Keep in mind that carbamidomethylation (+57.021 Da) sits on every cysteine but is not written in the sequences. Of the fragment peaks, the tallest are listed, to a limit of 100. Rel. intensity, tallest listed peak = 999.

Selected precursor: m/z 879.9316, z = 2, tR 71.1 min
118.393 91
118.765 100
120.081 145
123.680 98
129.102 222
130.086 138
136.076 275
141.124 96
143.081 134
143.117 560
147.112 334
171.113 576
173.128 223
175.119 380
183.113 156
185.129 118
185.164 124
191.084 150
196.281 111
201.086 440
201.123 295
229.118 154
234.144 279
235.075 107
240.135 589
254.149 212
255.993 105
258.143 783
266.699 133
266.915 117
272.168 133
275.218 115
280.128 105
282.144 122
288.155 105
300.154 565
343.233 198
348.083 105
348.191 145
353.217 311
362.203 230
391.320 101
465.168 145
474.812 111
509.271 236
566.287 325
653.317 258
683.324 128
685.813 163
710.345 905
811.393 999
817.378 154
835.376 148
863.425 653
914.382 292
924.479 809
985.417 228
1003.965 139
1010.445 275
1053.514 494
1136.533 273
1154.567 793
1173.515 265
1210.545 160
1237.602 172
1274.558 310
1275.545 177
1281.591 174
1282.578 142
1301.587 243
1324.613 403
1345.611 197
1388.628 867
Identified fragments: 147.112 y1 +K; 234.144 y2 +S; 362.203 y3 +Q; 509.271 y4 +F; 566.287 y5 +G; 653.317 y6 +S; 710.345 y7 +G; 811.393 y8 +T; 924.479 y9 +L; 1053.514 y10 +E; 1154.567 y11 +T; 1301.587 y12 +M(ox); 1388.628 y13 +S; 171.113 b2 +AV; 258.143 b3 +S; 835.376 b8; 129.102 y1-H2O; 130.086 y1-NH3; 1237.602 y12-CH4SO; 685.813 y13-H2O(2+); 240.135 b3-H2O; 353.217 b4-H2O; 817.378 b8-H2O; 143.117 a2; 173.128 SL-CO internal; 183.113 SL-H2O internal; 201.123 SL internal; 235.075 SM(ox) internal; 288.155 SLS internal; 120.081 imm(F)
Best match: AVSLSM(ox)TELTGSGFQSK, confident, 99%
PTMs: oxidation on M6 | Formula: C74H123N19O28S | Theoretical neutral mass: 1757.8506 Da | Mass error: -1.1 ppm | Backbone bonds with an ion: 15 of 16 | Measured neutral mass: 1757.849 Da

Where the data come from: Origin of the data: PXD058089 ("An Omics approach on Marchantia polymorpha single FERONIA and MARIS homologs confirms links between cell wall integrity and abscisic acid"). Species of origin: Marchantia polymorpha. Conditions of this sample: run type: fraction series; material: thallus with rhizoids; pooled conditions: Tak-1, Tak-2, Mpfer-1, Mpmri-1; extract: strong cation exchange fractionation; fraction: SCX fraction 5. The digestion used trypsin. The peptide ions were fragmented by HCD; the mass spectrometer was Q Exactive Plus.